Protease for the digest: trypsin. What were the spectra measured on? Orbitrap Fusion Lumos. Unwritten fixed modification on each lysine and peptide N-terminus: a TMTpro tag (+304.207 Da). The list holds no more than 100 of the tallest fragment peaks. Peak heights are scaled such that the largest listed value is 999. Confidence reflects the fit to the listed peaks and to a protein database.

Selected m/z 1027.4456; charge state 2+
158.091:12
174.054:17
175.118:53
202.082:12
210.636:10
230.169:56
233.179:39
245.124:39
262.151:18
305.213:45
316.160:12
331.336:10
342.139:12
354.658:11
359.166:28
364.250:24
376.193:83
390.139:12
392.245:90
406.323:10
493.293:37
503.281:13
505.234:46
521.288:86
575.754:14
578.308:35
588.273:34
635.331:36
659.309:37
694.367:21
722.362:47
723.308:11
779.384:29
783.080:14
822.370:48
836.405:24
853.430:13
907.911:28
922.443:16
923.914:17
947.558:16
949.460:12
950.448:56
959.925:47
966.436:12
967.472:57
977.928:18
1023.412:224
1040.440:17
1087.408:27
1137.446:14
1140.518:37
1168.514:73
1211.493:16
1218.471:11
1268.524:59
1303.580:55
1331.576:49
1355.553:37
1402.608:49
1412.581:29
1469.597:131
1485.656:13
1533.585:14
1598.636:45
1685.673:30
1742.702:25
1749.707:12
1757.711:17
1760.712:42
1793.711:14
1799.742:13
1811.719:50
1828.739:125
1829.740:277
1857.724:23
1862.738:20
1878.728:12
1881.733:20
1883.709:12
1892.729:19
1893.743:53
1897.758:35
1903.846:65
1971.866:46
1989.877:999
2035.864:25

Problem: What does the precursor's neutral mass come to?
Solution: First m/z − 1.00728, then × 2: 2052.877 Da.

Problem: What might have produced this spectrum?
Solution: SEGGSGGNW(+31.99)YAM(+15.99)ENSR (0.90)

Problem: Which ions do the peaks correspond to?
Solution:
y_1-NH3: 158.091
y_1: 175.118
internal GGS: 202.082
y_2-NH3: 245.124
y_2: 262.151
intact tag: 305.213
y_3-NH3: 359.166
a_1: 364.250
y_3: 376.193
internal GNW(+31.99): 390.139
b_1: 392.245
a_2: 493.293
b_2-H2O: 503.281
y_4: 505.234
b_2: 521.288
b_3: 578.308
y_5-CH4SO: 588.273
b_4: 635.331
y_6-CH4SO: 659.309
a_5: 694.367
b_5: 722.362
y_6: 723.308
b_6: 779.384
y_7-CH4SO: 822.370
b_7: 836.405
b_8: 950.448
y_8-CH4SO: 1040.440
y_8-NH3: 1087.408
a_9: 1140.518
b_9: 1168.514
y_9: 1218.471
y_11-CH4SO: 1268.524
a_10: 1303.580
b_10: 1331.576
y_12-CH4SO: 1355.553
b_11: 1402.608
y_13-CH4SO: 1412.581
y_14-CH4SO: 1469.597
b_12-CH4SO: 1485.656
y_14: 1533.585
y_15-CH4SO: 1598.636
b_15-NH3: 1862.738

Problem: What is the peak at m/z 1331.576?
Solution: Ion b_10 is the peak at m/z 1331.576: the first 10 residues (SEGGSGGNWY), charge 1+.

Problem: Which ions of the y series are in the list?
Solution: y1, y2, y3, y4, y6, y9 and y14.

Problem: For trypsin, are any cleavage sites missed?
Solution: None were missed.

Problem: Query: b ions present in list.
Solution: b1, b2, b3, b4, b5, b6, b7, b8, b9, b10 and b11.